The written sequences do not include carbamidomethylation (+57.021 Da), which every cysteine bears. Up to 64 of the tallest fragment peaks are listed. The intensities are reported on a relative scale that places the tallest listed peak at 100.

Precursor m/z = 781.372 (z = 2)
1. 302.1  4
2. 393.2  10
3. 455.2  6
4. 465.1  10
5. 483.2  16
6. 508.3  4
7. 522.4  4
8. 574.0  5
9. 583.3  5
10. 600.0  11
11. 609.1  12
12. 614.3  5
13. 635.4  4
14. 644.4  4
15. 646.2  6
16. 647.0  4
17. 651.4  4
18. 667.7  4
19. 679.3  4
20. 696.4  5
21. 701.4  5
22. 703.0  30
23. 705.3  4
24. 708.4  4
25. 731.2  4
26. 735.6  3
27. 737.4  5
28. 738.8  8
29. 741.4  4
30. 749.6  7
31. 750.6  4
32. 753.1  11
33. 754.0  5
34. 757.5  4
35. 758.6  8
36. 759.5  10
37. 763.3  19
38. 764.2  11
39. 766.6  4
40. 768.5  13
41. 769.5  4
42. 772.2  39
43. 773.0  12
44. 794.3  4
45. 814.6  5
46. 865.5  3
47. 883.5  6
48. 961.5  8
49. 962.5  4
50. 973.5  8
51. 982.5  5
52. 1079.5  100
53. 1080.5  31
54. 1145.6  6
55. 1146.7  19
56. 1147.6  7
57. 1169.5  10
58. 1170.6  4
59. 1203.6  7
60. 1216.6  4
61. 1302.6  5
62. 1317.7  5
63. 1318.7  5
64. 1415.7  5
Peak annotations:
* 393.2 = y3+
* 455.2 = a4+
* 465.1 = b4-H2O+
* 483.2 = b4+
* 508.3 = y4+
* 600.0 = y10-H2O++
* 609.1 = y10++
* 679.3 = b6+
* 703.0 = y12++
* 768.5 = y6+
* 769.5 = y6+ isotope
* 772.2 = prec-H2O++
* 794.3 = b7+
* 865.5 = y7-H2O+
* 883.5 = y7+
* 982.5 = y8+
* 1079.5 = y9+
* 1080.5 = y9+ isotope
* 1169.5 = b10+
* 1170.6 = b10+ isotope
* 1216.6 = y10+
* 1317.7 = y11+
* 1318.7 = y11+ isotope
Sequence: [+42.0106]-DSTHPVDFLDAFR
Estimated confidence: 0.85
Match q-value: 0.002 | Observed mass: 1560.729 Da | Order not fixed by the main ion series: F8-L9, A11-R13

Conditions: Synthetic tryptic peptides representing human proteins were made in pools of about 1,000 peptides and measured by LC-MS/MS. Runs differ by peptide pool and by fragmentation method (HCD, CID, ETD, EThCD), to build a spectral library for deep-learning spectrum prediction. Conditions of this sample: run type: standard; material: synthetic tryptic peptide pool. For these measurements the instrument was Orbitrap Fusion ETD and fragmentation was done by CID. The fragment scans are low resolution (about ±0.5 m/z). No biological sample was used; the peptides were synthesised.